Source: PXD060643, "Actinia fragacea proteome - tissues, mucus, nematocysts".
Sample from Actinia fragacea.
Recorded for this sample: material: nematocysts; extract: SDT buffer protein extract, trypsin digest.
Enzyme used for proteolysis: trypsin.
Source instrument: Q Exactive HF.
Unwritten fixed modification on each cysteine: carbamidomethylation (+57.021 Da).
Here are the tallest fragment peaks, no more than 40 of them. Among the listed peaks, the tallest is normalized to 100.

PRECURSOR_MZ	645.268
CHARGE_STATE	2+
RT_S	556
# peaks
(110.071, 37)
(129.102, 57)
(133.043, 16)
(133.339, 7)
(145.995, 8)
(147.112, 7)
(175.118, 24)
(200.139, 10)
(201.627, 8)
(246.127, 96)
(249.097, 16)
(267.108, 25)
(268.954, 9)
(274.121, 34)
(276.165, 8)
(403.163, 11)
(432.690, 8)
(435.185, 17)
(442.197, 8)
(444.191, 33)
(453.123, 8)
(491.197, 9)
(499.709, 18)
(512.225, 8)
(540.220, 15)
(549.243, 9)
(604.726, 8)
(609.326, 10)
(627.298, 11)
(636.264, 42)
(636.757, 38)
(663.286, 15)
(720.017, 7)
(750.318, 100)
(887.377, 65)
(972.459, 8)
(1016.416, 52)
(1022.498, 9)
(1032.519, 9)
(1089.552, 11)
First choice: CLEHSNENMR
Posterior probability: 0.90
Chemical formula: C49H80N18O19S2
Share of listed intensity explained: 75%
Cleavages seen: 6 of 9
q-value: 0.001
From protein: Lipoxygenase homology domain-containing protein 1-like (LOC116308302, A0A6P8J4E4)
Location: 1883-1892
Ions assigned:
m/z 750.318: y6
m/z 246.127: a2
m/z 887.377: y7
m/z 1016.416: y8
m/z 636.264: parent-H2O++
m/z 636.757: parent-NH3++
m/z 110.071: H immonium
m/z 274.121: b2
m/z 444.191: y7++
m/z 267.108: int. EH
m/z 175.118: y1
m/z 499.709: y8-H2O++
m/z 435.185: y7-H2O++
m/z 249.097: int. EH-H2O
m/z 133.043: a1
m/z 540.220: b4
m/z 663.286: y5
m/z 403.163: b3
m/z 549.243: y4
m/z 512.225: a4